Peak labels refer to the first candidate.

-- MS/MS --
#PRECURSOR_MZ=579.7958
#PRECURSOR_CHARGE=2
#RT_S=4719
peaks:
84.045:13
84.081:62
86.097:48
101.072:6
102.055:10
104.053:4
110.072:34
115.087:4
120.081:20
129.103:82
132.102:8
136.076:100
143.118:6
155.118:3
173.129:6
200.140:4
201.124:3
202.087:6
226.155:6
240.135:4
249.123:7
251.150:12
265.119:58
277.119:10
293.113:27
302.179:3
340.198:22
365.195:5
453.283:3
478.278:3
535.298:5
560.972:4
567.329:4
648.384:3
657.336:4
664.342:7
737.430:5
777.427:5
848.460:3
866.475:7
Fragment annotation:
340.198	y3
453.283	y4
567.329	y5
737.430	y7
866.475	y8
293.113	b2
848.460	y8-18
265.119	a2
251.150	IH internal
365.195	NIH internal
478.278	INIH internal
84.045	imm E-18
86.097	imm L/I
102.055	imm E
110.072	imm H
136.076	imm Y
Top candidate: YEEGINIHLA [0.99]
Mass error: +4.6 ppm | Backbone bonds with an ion: 5 of 9 | Source protein: Cleavage stimulation factor subunit 3 (CSTF3, Q12996) | Species: Homo sapiens | Measured neutral mass: 1157.577 Da

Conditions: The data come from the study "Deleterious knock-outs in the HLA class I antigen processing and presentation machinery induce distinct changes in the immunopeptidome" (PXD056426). The sample comes from Homo sapiens. Sample conditions: strain: HAP1; material: cultured cells; extract: HLA class I immunopeptides (W6/32 immunoprecipitation). Protease: none. MS instrument: Q Exactive HF | fragmentation: HCD.